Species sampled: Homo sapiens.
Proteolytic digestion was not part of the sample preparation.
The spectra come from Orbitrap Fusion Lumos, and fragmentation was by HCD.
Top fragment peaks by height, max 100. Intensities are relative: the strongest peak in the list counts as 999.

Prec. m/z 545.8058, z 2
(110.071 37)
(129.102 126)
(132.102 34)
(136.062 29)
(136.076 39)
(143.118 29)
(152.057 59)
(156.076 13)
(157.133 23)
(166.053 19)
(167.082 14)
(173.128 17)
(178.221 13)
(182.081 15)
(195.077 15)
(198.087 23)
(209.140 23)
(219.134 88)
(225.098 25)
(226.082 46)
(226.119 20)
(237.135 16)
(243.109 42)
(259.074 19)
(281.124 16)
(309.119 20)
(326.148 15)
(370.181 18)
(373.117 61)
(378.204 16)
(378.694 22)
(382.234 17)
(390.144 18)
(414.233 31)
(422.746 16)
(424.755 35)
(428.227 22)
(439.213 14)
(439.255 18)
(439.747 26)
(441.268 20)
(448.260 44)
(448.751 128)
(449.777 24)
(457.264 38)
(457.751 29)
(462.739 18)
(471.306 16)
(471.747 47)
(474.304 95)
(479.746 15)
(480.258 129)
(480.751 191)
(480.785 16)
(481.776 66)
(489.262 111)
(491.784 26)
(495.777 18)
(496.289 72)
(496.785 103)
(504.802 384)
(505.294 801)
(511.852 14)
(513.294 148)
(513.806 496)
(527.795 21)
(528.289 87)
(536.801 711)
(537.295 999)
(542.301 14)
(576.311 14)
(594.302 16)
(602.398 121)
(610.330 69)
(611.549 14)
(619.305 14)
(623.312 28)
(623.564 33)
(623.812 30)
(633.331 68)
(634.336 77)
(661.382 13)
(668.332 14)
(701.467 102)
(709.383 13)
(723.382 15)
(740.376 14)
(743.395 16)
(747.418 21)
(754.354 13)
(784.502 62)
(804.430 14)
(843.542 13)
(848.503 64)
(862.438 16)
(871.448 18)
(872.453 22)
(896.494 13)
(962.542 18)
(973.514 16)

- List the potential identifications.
  QNM(+15.99)VKRVSI - 99%

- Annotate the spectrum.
  y1+ at 132.102; y2+ at 219.134; b2-H2O+ at 225.098; b2-NH3+ at 226.082; b2+ at 243.109; b3-CH4SO+ at 326.148; b3-NH3+ at 373.117; b6-H2O++ at 378.204; b6-NH3++ at 378.694; b3+ at 390.144; y7++ at 424.755; b7-NH3++ at 428.227; y8-CH4SO++ at 449.777; int KRVS at 471.306; b8-NH3++ at 471.747; y4+ at 474.304; b8++ at 480.258; y8++ at 481.776; parent-CH4SO++ at 513.806; parent-H2O++ at 536.801; parent-NH3++ at 537.295; y5+ at 602.398; y6+ at 701.467; y7-CH4SO+ at 784.502; y7+ at 848.503; y8+ at 962.542

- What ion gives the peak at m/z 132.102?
  The ion at m/z 132.102 is y1+, corresponding to the last residue (I), charge 1+.